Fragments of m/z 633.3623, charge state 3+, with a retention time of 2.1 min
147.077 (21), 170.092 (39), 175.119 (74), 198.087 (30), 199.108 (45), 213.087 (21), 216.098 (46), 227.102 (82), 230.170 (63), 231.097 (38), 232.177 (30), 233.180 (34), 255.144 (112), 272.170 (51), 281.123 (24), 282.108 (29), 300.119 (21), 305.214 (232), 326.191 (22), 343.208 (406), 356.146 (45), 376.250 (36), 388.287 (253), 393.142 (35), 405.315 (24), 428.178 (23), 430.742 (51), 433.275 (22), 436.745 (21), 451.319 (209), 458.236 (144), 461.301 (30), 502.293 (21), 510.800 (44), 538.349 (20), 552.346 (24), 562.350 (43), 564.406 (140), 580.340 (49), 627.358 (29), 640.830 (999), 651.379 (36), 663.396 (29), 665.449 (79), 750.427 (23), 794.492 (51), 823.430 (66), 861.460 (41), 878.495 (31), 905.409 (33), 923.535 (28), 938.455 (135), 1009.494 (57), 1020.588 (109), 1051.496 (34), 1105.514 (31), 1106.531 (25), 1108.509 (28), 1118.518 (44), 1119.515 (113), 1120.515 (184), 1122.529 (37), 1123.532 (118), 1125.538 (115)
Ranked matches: {"QSTEK[TMTpro]PEETLK[TMTpro]": 0.99}
Elemental formula: C70[13C]14H142N16[15N]4O28; Calculated mass: 1897.0654 Da; Backbone bonds with an ion: 7 of 10; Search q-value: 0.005; Source protein: A-kinase anchor protein 12 (AKAP12, Q02952); Location: 234-244; Neutral mass: 1897.065 Da; Order taken from the database: Q1-S2, T3-K5
Peak annotations: 198.09 (b2-H2O) | 216.10 (b2) | 300.12 (b3-NH3) | 305.21 (whole tag) | 428.18 (b4-H2O) | 430.74 (b5-H2O^2) | 451.32 (y1) | 510.80 (y6^2) | 564.41 (y2) | 627.36 (parent-H2O^3) | 665.45 (y3) | 794.49 (y4) | 861.46 (b5-NH3) | 878.50 (b5) | 923.54 (y5) | 1020.59 (y6)

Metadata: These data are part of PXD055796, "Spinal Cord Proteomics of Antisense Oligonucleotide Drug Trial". Species sampled: Homo sapiens. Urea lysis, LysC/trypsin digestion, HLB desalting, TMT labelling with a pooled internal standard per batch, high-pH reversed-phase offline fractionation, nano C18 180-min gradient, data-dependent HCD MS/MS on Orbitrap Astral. The sample: run type: fraction series; material: spinal cord tissue; extract: high-pH reversed-phase peptide fraction; fraction: 49. The sample was digested using trypsin. Recorded with HCD fragmentation (instrument: Orbitrap Astral).